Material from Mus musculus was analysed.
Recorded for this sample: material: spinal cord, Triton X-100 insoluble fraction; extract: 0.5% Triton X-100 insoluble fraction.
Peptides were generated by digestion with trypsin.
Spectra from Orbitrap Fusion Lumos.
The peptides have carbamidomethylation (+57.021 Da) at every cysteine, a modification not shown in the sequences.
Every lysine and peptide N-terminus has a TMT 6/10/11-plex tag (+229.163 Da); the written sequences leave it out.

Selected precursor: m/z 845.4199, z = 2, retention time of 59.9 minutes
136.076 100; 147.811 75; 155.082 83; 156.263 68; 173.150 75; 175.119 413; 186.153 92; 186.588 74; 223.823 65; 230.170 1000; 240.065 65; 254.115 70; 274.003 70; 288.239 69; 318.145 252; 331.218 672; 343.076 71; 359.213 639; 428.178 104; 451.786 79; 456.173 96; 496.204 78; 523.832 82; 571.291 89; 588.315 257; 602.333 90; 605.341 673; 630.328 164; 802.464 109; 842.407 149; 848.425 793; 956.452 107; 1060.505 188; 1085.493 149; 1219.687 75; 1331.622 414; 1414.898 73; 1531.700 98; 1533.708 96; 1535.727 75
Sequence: EPSSPDGGEPGYIR [90%]
Modifications: only the fixed ones | Precursor error: +2.6 ppm | Share of listed intensity explained: 78% | Bond coverage: 6 of 13 | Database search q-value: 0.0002 | Protein match: Phospholipid-transporting ATPase ABCA3 (Abca3, Q8R420) | Location: 195-208 | Protein's organism: Mus musculus | Precursor neutral mass: 1688.825 Da
What each peak is:
y1: 175.119
y5: 605.341
y8: 848.425
y10: 1060.505
y13: 1331.622
b1: 359.213
b4: 630.328
b6: 842.407
b8: 956.452
b9: 1085.493
y5-NH3: 588.315
a1: 331.218
a4: 602.333
int. PG: 155.082
int. PGY: 318.145
int. PDGGE: 456.173
imm Y: 136.076
intact tag: 230.170